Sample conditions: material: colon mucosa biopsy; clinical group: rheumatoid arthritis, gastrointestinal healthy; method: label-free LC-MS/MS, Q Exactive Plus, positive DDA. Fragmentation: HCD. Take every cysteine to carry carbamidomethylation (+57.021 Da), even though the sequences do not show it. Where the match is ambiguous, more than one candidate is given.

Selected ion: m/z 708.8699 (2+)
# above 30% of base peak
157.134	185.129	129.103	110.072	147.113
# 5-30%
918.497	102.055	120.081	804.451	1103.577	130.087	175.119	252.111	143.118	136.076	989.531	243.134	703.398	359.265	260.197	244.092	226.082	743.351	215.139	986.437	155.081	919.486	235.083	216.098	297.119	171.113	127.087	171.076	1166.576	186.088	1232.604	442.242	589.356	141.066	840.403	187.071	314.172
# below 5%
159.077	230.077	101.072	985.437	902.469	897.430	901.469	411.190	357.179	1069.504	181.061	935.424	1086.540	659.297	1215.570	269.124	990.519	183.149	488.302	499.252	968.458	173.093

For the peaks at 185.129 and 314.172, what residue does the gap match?
A gap of 129.043 fits glutamate (E), residue mass 129.043.

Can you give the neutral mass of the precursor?
Neutral mass: 1415.725 Da; formula: (m/z − 1.00728) × 2.

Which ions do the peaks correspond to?
157.134: a2
185.129: b2
129.103: y1-H2O
147.113: y1
918.497: y8
102.055: immonium E
804.451: y7
1103.577: y10
130.087: y1-NH3
989.531: y9
243.134: int(LE)
703.398: y6
359.265: y3
260.197: y2
244.092: int(EN)
226.082: int(EN-H2O)
215.139: int(LE-CO)
216.098: int(NT)
186.088: int(NA)
1232.604: y11
589.356: y5
314.172: b3
902.469: y8-NH3 iso1
901.469: y8-NH3
411.190: b4-NH3
357.179: int(LEN)
1086.540: y10-NH3
1215.570: y11-NH3
488.302: y4
499.252: b5

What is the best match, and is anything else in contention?
ALENANTNTEVLK (firm)

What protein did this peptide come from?
Charged multivesicular body protein 4b (CHMP4B, Q9H444), residues 95 to 107; it is shared, with other genes numbering 1.